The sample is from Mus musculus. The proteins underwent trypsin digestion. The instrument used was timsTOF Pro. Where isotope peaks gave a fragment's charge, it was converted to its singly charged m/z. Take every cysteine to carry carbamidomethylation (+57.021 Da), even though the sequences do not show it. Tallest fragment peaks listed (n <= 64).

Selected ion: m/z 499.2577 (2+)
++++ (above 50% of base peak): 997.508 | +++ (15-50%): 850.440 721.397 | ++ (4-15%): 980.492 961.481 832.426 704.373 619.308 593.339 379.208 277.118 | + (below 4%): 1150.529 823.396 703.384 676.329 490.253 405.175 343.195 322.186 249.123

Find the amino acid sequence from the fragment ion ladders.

From precursor m/z 499.2577 and charge 2+, the neutral mass comes to 996.501 Da.

y ladder as read from the C-terminus, with water plus a proton (19.018) as the base:
y2 322.186: +303.168 = possibly F + R (order not shown)
y3 379.208: +57.022 = G
y ion 593.339: +214.131 = possibly L/I + T (order not shown)
y ion 721.397: +128.058 = Q
y ion 850.440: +129.043 = E
Beyond the last y ion, up to the whole peptide (MH+): 147.07 = F

Start at 1.007 (a proton) and follow the b series from the N-terminus:
b2 277.118: +276.111 = possibly E + F (order not shown)
b3 405.175: +128.057 = Q
b ion 619.308: +214.133 = possibly L/I + T (order not shown)
b ion 676.329: +57.021 = G
b ion 823.396: +147.067 = F
Last b -> MH+ - H2O (whole peptide): 156.10 = R

So far the sequence reads FEQ[214.133]GFR, with masses in place of the unread parts.

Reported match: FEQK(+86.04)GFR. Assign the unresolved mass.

K(+86.04) weighs 214.132, for the gap of 214.133.
The peptide's calculated mass is 996.503 Da.

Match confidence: fairly high
Peak labels:
y2: 322.186
y3: 379.208
y4: 593.339
y5: 721.397
y6: 850.440
b2: 277.118
b3: 405.175
b4: 619.308
b5: 676.329
b6: 823.396
y5-NH3: 704.373
y6-H2O: 832.426
a2: 249.123
precursor-H2O^2: 490.253
precursor: 997.508
internal QK(+86.04): 343.195